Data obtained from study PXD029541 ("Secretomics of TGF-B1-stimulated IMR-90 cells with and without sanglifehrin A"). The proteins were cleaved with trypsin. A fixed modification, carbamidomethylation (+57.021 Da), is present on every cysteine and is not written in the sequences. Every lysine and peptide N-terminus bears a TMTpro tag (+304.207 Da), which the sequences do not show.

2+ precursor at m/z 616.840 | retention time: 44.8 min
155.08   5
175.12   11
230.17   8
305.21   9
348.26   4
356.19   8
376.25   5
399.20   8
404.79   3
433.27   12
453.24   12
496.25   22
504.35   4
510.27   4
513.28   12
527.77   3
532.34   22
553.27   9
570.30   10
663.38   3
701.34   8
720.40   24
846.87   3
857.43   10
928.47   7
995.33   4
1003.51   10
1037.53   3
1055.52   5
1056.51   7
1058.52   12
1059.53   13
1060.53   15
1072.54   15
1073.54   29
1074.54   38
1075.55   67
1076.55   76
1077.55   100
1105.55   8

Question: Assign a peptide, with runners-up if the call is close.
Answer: AGVMGPPGSR
Certainty: confident
Also possible: none

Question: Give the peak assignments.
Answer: 175.12 [y1+] | 305.21 [tag ion] | 348.26 [a1+] | 376.25 [b1+] | 399.20 [y4-NH3+] | 433.27 [b2+] | 496.25 [y5-NH3+] | 504.35 [a3+] | 513.28 [y5+] | 532.34 [b3+] | 553.27 [y6-NH3+] | 570.30 [y6+] | 663.38 [b4+] | 701.34 [y7+] | 720.40 [b5+] | 857.43 [y9+]